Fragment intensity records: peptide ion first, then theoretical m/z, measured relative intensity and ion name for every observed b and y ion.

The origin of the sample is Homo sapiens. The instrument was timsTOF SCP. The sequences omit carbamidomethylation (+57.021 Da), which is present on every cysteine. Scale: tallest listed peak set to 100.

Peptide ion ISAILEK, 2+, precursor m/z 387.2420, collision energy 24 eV
	660.3926 (100) "y6"
	389.2395 (98) "y3"
	276.1554 (81) "y2"
	573.3607 (70) "y5"
	502.3235 (56) "y4"
	272.1605 (53) "b3"
	385.2445 (49) "b4"

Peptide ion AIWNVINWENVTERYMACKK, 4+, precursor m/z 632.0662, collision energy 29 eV
	593.7890 (100) "y9++"
	764.8660 (95) "y12++"
	1078.0248 (79) "y17++"
	914.9271 (63) "y14++"
	543.2651 (59) "y8++"
	811.4461 (57) "b7"
	857.9056 (55) "y13++"
	584.3191 (52) "b5"
	697.4032 (52) "b6"
	1021.0034 (51) "y16++"
	700.3447 (49) "y11++"
	275.2078 (42) "y2"
	997.5254 (28) "b8"
	506.2755 (24) "y4"
	485.2507 (22) "b4"
	637.3160 (5) "y5"

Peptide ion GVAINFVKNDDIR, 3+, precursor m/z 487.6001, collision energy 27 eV
	560.7909 (100) "y9++"
	617.3329 (89) "y10++"
	652.8515 (77) "y11++"
	380.7010 (71) "y6++"
	632.2998 (69) "y5"
	288.2030 (63) "y2"
	760.3948 (57) "y6"
	859.4632 (55) "y7"
	503.7694 (51) "y8++"
	403.2299 (42) "y3"
	430.2352 (37) "y7++"
	829.4930 (33) "b8"
	518.2569 (27) "y4"
	1006.5316 (21) "y8"
	1120.5746 (12) "y9"

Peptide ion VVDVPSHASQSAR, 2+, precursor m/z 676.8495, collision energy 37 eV
	940.4595 (100) "y9"
	314.1711 (58) "b3"
	843.4067 (47) "y8"
	1154.5549 (41) "y11"
	413.2395 (38) "b4"
	619.3158 (36) "y6"
	548.2787 (34) "y5"
	756.3748 (34) "y7"
	805.4203 (27) "b8"

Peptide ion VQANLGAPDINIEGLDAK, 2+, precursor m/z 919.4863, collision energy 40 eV
	526.2984 (100) "b5"
	299.1714 (81) "b3"
	228.1343 (78) "b2"
	654.3569 (77) "b7"
	503.2824 (75) "y5"
	866.4366 (75) "b9"
	972.5360 (75) "y9"
	413.2143 (72) "b4"
	632.3250 (69) "y6"
	859.4520 (56) "y8"
	745.4091 (52) "y7"
	751.4097 (48) "b8"
	1255.6528 (46) "y12"
	1206.6477 (43) "b12"
	1184.6157 (41) "y11"
	333.1768 (26) "y3"
	583.3198 (25) "b6"
	1425.7584 (23) "y14"
	1312.6743 (15) "y13"
	979.5208 (7) "b10"

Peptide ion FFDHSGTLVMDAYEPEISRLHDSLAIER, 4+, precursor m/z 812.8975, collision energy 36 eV
	818.4443 (100) "y14++"
	882.9656 (97) "y15++"
	1000.0158 (91) "y17++"
	625.7792 (85) "b11++"
	502.7455 (82) "b9++"
	1004.4836 (77) "b9"
	1057.5293 (77) "y18++"
	742.8294 (76) "b13++"
	346.1454 (73) "b6++"
	705.3966 (69) "y12++"
	792.3311 (67) "b7"
	964.4973 (62) "y16++"
	661.2977 (59) "b12++"
	691.2834 (57) "b6"
	688.3988 (53) "y6"
	905.4152 (40) "b8"
	605.3386 (27) "y10++"

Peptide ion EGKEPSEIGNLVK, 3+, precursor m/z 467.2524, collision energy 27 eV
	643.4138 (100) "y6"
	478.7742 (77) "y9++"
	530.3297 (62) "y5"
	315.1663 (60) "b3"
	628.2937 (51) "b6"
	859.4883 (49) "y8"
	444.2089 (45) "b4"
	473.3082 (41) "y4"
	1041.4847 (34) "b10"
	757.3363 (28) "b7"
	772.4564 (23) "y7"
	956.5411 (23) "y9"
	464.2245 (14) "b9++"

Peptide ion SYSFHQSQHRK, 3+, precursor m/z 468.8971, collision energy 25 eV
	460.7441 (100) "y7++"
	577.7943 (74) "y9++"
	629.7892 (59) "b10++"
	655.3634 (56) "y5"
	568.3314 (40) "y4"
	659.3260 (40) "y10++"
	534.2783 (28) "y8++"
	440.2728 (24) "y3"

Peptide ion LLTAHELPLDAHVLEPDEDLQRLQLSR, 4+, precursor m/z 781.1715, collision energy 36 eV
	735.3890 (100) "y12++"
	552.3084 (97) "b10++"
	705.8906 (92) "b13++"
	856.4523 (81) "y14++"
	536.3191 (76) "b5"
	503.2936 (67) "y4"
	905.9865 (66) "y15++"
	328.2231 (52) "b3"
	778.4457 (42) "b7"
	1103.6095 (39) "b10"
	875.4803 (18) "b16++"
	507.3144 (7) "y8++"

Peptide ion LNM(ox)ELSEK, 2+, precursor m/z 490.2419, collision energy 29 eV
	752.3495 (100) "y6"
	605.3141 (95) "y5"
	363.1874 (94) "y3"
	476.2715 (87) "y4"
	504.2122 (69) "b4"
	276.1554 (53) "y2"
	375.1697 (44) "b3"
	617.2963 (37) "b5"
	866.3924 (36) "y7"
	704.3284 (20) "b6"

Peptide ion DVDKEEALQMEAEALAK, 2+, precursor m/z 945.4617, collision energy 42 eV
	587.2672 (100) "b5"
	716.3098 (79) "b6"
	862.4339 (76) "y8"
	900.4309 (65) "b8"
	1174.6136 (61) "y11"
	731.3934 (60) "y7"
	1028.4895 (54) "b9"
	1432.6989 (53) "y13"
	602.3508 (44) "y6"
	787.3469 (44) "b7"
	990.4924 (39) "y9"
	1559.6893 (9) "b14"

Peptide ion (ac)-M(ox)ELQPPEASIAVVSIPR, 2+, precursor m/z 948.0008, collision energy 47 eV
	319.0958 (100) "b2"
	385.2558 (94) "y3"
	272.1717 (88) "y2"
	571.3562 (71) "y5"
	1335.7631 (69) "y13"
	670.4246 (66) "y6"
	472.2878 (58) "y4"
	560.2385 (58) "b4"
	941.5778 (50) "y9"
	432.1799 (48) "b3"
	741.4617 (45) "y7"
	854.5458 (40) "y8"